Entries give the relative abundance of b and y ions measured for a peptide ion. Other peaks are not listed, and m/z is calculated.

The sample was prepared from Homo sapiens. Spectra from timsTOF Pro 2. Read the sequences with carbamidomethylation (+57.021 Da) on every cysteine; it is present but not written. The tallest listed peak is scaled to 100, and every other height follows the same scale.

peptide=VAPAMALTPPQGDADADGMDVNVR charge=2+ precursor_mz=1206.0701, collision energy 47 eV
268.166	88	b3
339.203	40	b4
388.230	76	y3
541.280	86	b6
602.326	77	y5
654.364	100	b7
755.412	94	b8
790.388	73	y7
1077.576	45	b11
1334.564	73	y13
1656.728	29	y16

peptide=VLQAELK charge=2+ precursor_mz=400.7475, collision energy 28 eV
260.197	32	y2
389.239	29	y3
412.255	34	b4
460.277	35	y4
541.298	17	b5
588.335	100	y5
701.419	44	y6

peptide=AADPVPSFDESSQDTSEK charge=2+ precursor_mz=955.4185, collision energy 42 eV
258.108	54	b3
355.161	38	b4
454.230	100	b5
551.282	26	b6
707.321	19	y6
785.383	15	b8
1010.427	15	y9
1125.454	33	y10
1359.555	22	y12
1456.607	24	y13

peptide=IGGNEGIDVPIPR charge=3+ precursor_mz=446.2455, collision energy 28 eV
272.172	58	y2
385.256	100	y3
471.220	81	b5
482.309	26	y4
555.301	46	y10^2
581.377	34	y5
866.509	28	y8

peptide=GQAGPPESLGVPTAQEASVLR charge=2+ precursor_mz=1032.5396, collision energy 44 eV
474.303	59	y4
837.410	100	b9
873.479	32	y8
993.500	8	b11
1071.579	68	y10
1227.669	52	y12

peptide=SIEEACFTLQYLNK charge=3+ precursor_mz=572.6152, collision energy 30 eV
374.240	42	y3
459.209	50	b4
513.785	38	y8^2
530.246	41	b5
537.303	74	y4
593.800	100	y9^2
629.318	9	y10^2
665.362	41	y5
690.276	63	b6
778.446	92	y6
837.345	37	b7
879.493	63	y7
1026.562	46	y8

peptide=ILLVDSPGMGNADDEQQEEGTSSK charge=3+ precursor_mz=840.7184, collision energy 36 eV
227.175	40	b2
234.145	59	y2
321.177	44	y3
340.259	33	b3
422.225	55	y4
439.328	41	b4
479.246	39	y5
497.228	60	y9^2
554.355	40	b5
561.749	100	y10^2
608.289	46	y6
641.387	38	b6
712.295	41	y13^2
737.331	42	y7
738.440	29	b7
795.461	33	b8
865.390	33	y8
926.502	20	b9
983.900	22	y19^2
993.448	44	y9
1090.948	34	y21^2
1122.491	8	y10
1147.490	31	y22^2
1237.518	48	y11
1352.545	42	y12

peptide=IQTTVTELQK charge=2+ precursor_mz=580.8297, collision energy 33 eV
242.150	80	b2
388.255	53	y3
517.298	71	y4
618.346	84	y5
717.414	100	y6
773.404	36	b7
818.462	13	y7
919.509	48	y8
1047.568	20	y9

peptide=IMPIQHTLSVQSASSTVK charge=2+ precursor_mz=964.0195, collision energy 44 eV
342.185	18	b3
347.229	100	y3
583.327	32	b5
720.386	12	b6
807.421	46	y8
821.434	23	b7
993.521	36	y10
1106.605	29	y11
1472.770	18	y14